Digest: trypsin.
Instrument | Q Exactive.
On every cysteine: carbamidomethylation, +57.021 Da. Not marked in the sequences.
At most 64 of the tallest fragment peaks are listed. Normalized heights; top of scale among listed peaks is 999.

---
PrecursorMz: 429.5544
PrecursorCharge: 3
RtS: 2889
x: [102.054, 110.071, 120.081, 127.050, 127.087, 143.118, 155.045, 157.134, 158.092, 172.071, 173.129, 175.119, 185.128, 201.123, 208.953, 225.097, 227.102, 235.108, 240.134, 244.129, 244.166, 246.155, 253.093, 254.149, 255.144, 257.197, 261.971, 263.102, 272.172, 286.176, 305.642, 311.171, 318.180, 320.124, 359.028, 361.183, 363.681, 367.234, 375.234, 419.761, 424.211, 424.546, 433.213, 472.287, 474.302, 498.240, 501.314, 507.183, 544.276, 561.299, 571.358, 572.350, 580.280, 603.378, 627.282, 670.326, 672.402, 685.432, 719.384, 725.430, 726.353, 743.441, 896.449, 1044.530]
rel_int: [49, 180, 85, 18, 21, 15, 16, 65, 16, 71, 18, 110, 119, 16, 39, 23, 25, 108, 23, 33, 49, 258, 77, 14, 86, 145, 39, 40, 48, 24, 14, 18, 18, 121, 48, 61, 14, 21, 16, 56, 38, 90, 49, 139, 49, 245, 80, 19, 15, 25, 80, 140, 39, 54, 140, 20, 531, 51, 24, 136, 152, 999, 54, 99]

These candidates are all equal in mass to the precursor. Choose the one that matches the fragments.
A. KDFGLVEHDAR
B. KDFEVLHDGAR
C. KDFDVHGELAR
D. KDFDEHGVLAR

A
A count of matched b and y ions gives 10 for A, 4 for B, 4 for C and 4 for D.

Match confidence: confident, 99%
Fragment assignments: immonium E 102.054; immonium H 110.071; immonium F 120.081; y1-NH3 158.092; y1 175.119; b2-NH3 227.102; b2 244.129; y2 246.155; internal FGL 318.180; internal DFG 320.124; y3 361.183; y6^2 363.681; y4 498.240; b5-NH3 544.276; b5 561.299; y5 627.282; y6 726.353; y8 896.449